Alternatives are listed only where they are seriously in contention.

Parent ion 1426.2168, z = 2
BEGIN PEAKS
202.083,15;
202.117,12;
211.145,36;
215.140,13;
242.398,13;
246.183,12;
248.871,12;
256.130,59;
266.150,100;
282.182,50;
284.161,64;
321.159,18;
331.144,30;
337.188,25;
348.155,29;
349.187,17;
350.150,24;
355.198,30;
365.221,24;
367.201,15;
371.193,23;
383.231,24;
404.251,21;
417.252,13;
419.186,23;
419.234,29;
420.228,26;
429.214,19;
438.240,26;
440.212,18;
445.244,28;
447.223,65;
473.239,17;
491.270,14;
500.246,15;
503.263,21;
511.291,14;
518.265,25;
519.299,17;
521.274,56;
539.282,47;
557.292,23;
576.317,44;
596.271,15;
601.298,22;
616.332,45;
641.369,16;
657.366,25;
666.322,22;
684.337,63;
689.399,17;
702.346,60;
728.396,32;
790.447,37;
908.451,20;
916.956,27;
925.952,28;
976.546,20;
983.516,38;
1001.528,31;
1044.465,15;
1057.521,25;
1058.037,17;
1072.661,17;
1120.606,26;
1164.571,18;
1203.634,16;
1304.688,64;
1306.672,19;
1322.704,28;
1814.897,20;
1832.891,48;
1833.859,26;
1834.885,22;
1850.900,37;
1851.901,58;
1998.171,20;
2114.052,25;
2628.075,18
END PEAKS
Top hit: TTAPSVYPLAPVC[+57.0215]GDTTGSSVTLGC[+57.0215]LVK
Reliability: 90%
Modifications: carbamidomethylation on C13 and carbamidomethylation on C25
Chemical formula: C123H203N31O42S2
Precursor error: +1.7 ppm
Matched intensity: 55%
Residues the ladder does not order: T1-P4, S5-V6, Y7-A10, P11-D15, G18-S19, S20-V21, C25-L26, V27-K28
Assignments:
246.183  y(2)+
256.130  b(3)-H2O+
266.150  internal PSV-H2O
282.182  internal PLA
284.161  internal PSV
331.144  internal LGC[+57.0215]
355.198  internal APSV
371.193  b(4)+
440.212  b(5)-H2O+
445.244  internal YPLA
447.223  internal PSVY
519.299  y(4)+
539.282  b(6)-H2O+
557.292  b(6)+
576.317  y(5)+
689.399  y(6)+
702.346  b(7)-H2O+
790.447  y(7)+
916.956  y(18)-H2O++
925.952  y(18)++
976.546  y(9)+
983.516  b(10)-H2O+
1001.528  b(10)+
1057.521  y(21)-H2O++
1058.037  y(21)-NH3++
1120.606  y(11)+
1203.634  y(12)-H2O+
1304.688  y(13)-H2O+
1322.704  y(13)+
1832.891  y(18)-H2O+
1833.859  y(18)-NH3+
1850.900  y(18)+
1851.901  y(18)+ M+1
2114.052  y(21)-H2O+

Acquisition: The protease here was trypsin. Spectra from Q Exactive HF, fragmentation method HCD.